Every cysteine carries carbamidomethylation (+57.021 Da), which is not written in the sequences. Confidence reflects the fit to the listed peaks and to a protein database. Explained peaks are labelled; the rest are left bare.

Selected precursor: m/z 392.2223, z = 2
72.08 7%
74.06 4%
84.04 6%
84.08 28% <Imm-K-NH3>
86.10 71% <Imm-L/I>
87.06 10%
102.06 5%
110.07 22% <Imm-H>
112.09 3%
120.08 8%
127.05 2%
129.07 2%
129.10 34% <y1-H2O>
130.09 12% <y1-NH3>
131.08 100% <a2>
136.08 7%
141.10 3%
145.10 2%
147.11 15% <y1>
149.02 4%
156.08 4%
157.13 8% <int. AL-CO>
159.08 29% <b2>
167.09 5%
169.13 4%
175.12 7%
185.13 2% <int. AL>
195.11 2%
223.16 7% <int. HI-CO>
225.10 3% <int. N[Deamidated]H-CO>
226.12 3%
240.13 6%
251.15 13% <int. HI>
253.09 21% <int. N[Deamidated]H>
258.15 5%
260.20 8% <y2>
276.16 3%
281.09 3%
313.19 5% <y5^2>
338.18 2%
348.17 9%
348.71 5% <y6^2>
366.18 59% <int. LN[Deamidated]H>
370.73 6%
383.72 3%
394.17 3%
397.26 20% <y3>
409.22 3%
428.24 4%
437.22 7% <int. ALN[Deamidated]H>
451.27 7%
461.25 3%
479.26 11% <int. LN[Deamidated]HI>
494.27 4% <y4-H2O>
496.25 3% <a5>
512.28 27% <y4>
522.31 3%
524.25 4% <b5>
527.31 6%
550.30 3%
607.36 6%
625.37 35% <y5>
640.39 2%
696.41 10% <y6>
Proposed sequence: SALN[Deamidated]HIK
Confidence in the match: very high
Other candidates: none close
Molecular formula: C34H58N10O11
Theoretical neutral mass: 782.4287 Da
Matched intensity: 77%
Measured neutral mass: 782.430 Da

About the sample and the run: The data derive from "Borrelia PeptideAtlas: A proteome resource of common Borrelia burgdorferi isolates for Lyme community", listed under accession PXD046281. Organism of origin: Borreliella burgdorferi. Sample conditions: run type: fraction series; strain: B31-5A4; extract: total proteome, high pH reversed-phase fractionation; fraction: fraction 12.